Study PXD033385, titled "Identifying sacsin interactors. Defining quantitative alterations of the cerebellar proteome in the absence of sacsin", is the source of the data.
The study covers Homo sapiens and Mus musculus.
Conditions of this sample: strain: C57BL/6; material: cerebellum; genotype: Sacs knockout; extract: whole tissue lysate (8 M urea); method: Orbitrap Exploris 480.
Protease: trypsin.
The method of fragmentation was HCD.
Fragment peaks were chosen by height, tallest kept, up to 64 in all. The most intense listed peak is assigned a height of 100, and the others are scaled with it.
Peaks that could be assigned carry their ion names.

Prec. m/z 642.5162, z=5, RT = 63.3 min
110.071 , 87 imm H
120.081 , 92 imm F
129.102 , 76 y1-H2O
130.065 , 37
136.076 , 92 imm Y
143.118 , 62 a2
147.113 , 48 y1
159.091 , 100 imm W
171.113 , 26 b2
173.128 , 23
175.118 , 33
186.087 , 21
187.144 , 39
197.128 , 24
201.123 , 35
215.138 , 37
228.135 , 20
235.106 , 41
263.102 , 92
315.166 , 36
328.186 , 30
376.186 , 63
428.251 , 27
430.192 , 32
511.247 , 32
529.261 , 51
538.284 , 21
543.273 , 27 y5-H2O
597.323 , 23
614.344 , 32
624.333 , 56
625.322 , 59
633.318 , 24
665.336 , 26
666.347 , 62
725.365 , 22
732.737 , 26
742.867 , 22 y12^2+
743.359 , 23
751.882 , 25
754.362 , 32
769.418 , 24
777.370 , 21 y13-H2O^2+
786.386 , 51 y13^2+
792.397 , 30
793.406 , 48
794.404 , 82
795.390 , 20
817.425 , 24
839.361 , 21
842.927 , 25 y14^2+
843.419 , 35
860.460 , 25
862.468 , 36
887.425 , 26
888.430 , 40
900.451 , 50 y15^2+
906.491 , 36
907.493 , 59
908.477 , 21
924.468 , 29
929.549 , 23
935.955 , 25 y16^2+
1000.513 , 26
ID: AVTLHDQGTTQWADLSSQFYLREEDIGK, high
Modifications: none
Formula: C141H214N38O48
Monoisotopic mass: 3207.5473 Da
Error: -0.8 ppm
Intensity explained: 32%
Bonds covered: 7 of 27
Source protein: Ubiquitin-like modifier-activating enzyme 1 (Uba1, Q02053)
Taxon: Mus musculus
Precursor neutral mass: 3207.545 Da